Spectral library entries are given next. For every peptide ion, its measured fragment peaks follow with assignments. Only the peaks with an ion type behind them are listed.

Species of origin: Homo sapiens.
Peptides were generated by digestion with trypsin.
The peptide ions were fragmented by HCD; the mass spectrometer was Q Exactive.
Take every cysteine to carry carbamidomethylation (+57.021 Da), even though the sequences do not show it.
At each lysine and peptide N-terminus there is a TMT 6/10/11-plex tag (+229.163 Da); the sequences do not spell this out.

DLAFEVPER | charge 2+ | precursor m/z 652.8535
120.081 467 immonium F
158.092 98 y1-NH3
175.119 440 y1
230.170 999 intact tag
317.202 67 a1
345.197 173 b1
384.189 118 y3-NH3
401.215 62 y3
430.287 159 a2
458.281 86 b2
500.282 127 y4
529.319 114 b3
676.388 117 b4
805.426 244 b5
904.496 99 b6
960.517 97 y8
Confidence: 99%